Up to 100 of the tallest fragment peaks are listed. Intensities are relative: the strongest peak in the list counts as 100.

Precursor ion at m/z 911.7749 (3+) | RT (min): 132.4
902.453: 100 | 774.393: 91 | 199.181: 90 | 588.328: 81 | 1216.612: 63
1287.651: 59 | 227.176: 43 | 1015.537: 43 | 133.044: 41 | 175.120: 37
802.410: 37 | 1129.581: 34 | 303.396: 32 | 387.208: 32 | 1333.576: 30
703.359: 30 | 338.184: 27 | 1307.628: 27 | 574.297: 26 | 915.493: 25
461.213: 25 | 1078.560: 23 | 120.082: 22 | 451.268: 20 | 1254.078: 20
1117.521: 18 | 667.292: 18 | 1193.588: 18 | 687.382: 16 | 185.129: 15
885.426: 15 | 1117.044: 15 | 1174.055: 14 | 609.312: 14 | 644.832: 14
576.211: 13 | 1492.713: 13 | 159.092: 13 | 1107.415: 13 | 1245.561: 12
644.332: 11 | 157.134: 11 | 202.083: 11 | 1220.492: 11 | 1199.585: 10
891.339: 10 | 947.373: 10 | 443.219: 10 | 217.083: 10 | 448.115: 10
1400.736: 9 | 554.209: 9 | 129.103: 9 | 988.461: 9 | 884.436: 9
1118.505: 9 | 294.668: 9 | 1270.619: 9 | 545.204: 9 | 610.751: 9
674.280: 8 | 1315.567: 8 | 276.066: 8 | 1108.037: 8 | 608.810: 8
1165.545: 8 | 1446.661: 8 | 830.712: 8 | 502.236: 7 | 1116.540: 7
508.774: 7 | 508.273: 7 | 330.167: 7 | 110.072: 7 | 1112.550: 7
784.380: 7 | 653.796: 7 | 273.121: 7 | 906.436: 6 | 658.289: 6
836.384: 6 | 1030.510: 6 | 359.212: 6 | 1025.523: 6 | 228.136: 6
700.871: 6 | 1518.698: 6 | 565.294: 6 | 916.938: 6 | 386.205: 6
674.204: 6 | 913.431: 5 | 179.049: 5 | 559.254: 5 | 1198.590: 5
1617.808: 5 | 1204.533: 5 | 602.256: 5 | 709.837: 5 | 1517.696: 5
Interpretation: LLC(+57.02)N(+0.98)GDKWESEIASNLQADHLYR (98%)
Calculated monoisotopic mass: 2732.2864 Da | Precursor error: +6.0 ppm | Share of listed intensity explained: 73% | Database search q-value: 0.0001 | Neutral mass: 2732.303 Da
Peak labels: y1 at 175.120, y2 at 338.184, y3 at 451.268, y4 at 588.328, y4++ at 294.668, y5 at 703.359, y6 at 774.393, y7 at 902.453, y8 at 1015.537, y8++ at 508.273, y9 at 1129.581, y9++ at 565.294, y10 at 1216.612, y10++ at 608.810, y11 at 1287.651, y11++ at 644.332, y12 at 1400.736, y12++ at 700.871, y17++ at 1030.510, y19++ at 1116.540, y20++ at 1174.055, y21++ at 1254.078, y21+++ at 836.384, b2 at 227.176, b3 at 387.208, b4 at 502.236, b5 at 559.254, b6 at 674.280, b8 at 988.461, b10 at 1204.533, b11 at 1333.576, b11++ at 667.292, b12 at 1446.661, b13 at 1517.696, y7-H2O at 884.436, y7-NH3 at 885.426, y7-NH3++ at 443.219, y9-NH3 at 1112.550, y10-NH3 at 1199.585, y11-NH3 at 1270.619, y19-NH3++ at 1108.037, y20-NH3++ at 1165.545, y21-NH3++ at 1245.561, b11-H2O at 1315.567, b11-H2O++ at 658.289, a2 at 199.181, a3 at 359.212, int(IA-CO) at 157.134, int(IA) at 185.129, int(SN) at 202.083, int(ES) at 217.083, int(NL) at 228.136, int(ASN) at 273.121, int(C(+57.02)N(+0.98)) at 276.066, int(SEI) at 330.167, int(IASN) at 386.205, int(C(+57.02)N(+0.98)GD) at 448.115, immonium H at 110.072, immonium C(cam) at 133.044, immonium W at 159.092, y8++ isotope at 508.774, y11++ isotope at 644.832, y19++ isotope at 1117.044, b13 isotope at 1518.698

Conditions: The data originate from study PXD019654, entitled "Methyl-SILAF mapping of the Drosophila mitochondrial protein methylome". The sample comes from Drosophila melanogaster. The digest was prepared with trypsin. Fragmentation method: HCD.